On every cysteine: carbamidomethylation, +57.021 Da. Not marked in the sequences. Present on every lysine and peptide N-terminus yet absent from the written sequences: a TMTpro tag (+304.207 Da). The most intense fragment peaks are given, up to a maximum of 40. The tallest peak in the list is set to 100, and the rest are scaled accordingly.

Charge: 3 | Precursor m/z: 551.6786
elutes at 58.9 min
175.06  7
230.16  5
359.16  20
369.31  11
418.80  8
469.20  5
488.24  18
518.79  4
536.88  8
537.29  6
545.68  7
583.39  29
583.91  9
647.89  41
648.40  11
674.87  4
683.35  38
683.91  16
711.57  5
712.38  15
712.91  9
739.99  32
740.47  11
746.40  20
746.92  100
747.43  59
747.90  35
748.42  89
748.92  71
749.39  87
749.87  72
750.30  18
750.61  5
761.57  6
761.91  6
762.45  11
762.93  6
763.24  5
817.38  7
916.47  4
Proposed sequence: KVTVEEAIR
Assignment confidence: favoured, 65%
Could also be: KVTVEEALR [outside chance, 30%]
Neutral mass: 1652.014 Da
Interpreted peaks for the first candidate: y1 175.06, y3 359.16, b1(2+) 369.31, b2(2+) 418.80, y4 488.24, b4(2+) 518.79, prec-H2O(3+) 545.68, b5(2+) 583.39, b6(2+) 647.89, b7(2+) 683.35, b8(2+) 739.99, y7 817.38, y8 916.47

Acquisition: Sampled organism(s): Streptomyces formicae. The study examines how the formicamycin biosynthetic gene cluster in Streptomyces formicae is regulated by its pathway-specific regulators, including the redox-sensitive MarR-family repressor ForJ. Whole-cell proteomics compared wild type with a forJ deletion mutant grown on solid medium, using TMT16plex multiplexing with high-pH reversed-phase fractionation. The sample: material: whole-cell biomass; medium: SFM agar; time: 5 days growth. Proteolysis was carried out with trypsin. Setup: Orbitrap Eclipse, CID. The fragment scans are low resolution (about ±0.5 m/z).